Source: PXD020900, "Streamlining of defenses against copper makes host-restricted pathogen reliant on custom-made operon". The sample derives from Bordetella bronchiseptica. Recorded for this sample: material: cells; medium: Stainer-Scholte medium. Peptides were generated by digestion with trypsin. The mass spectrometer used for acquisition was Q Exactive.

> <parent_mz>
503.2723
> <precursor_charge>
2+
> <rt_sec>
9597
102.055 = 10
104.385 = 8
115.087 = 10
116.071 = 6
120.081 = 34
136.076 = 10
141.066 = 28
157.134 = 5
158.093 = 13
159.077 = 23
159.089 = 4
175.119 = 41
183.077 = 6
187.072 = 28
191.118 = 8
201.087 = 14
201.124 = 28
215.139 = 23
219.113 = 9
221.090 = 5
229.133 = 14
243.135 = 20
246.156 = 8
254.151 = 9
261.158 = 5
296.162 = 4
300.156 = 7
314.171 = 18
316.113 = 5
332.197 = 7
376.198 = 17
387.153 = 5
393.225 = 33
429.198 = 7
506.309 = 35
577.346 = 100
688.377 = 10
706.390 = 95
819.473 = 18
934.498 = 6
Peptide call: ADIEAIFAR
Confidence in the match: 0.99
Also possible: -
PTMs: none; Share of listed intensity explained: 83%; Bond coverage: 8 of 8; Protein: Thioesterase domain-containing protein (L490_0931, A0ABR4RFY2)
Peak annotations:
102.06,Imm-E
120.08,Imm-F
158.09,y1-17
159.08,a2
175.12,y1
183.08,int(EA-18)
187.07,b2
191.12,int(FA-28)
201.09,int(EA)
215.14,int(IE-28)
219.11,int(FA)
229.13,y2-17
243.14,int(IE)
246.16,y2
261.16,int(IF)
296.16,int(IEA-18)
300.16,b3
314.17,int(IEA)
332.20,int(AIF)
376.20,y3-17
393.23,y3
429.20,b4
506.31,y4
577.35,y5
688.38,y6-18
706.39,y6
819.47,y7
934.50,y8